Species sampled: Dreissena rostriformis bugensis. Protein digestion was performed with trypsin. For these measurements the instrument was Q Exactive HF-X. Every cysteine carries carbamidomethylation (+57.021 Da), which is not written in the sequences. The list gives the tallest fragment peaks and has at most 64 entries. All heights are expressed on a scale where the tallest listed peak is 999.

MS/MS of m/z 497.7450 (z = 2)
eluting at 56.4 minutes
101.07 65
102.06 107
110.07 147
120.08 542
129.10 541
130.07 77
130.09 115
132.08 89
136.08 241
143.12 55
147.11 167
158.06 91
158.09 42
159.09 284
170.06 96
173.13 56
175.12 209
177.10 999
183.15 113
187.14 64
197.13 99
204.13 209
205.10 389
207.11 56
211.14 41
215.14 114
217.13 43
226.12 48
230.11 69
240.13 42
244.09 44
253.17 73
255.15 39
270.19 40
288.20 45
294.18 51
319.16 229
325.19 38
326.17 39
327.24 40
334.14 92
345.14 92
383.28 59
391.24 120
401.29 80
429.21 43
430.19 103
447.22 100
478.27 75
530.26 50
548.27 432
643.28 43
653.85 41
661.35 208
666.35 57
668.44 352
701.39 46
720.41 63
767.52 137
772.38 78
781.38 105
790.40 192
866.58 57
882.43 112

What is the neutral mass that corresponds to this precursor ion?
In daltons, 993.475, from (m/z − 1.00728) × 2.

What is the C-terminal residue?
K = lysine.

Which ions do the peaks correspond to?
177.10: a2 | 120.08: F immonium | 129.10: y1-H2O | 548.27: b5 | 205.10: b2 | 319.16: y3 | 204.13: y2 | 661.35: y6 | 790.40: y7 | 147.11: y1 | 130.09: y1-NH3 | 215.14: IT internal | 102.06: E immonium | 430.19: y4-NH3 | 447.22: b4 | 197.13: IT-H2O internal | 334.14: b3 | 345.14: TQD internal | 772.38: y7-H2O | 230.11: TQ internal | 101.07: Q immonium | 187.14: IT-CO internal | 530.26: b5-H2O | 244.09: QD internal | 429.21: b4-H2O

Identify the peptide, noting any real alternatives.
1) GFEITQDGK: 0.99

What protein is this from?
Peroxisomal multifunctional enzyme type 2 (DPMN_113046, A0A9D4KHP8, Dreissena polymorpha), residues 664 to 672.

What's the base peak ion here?
For m/z 177.10, the assignment is a2: the first 2 residues (GF), charge 1+, minus CO.

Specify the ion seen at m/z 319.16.
The ion at m/z 319.16 is y3, corresponding to the last 3 residues (DGK), charge 1+.

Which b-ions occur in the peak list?
b2, b3, b4 and b5.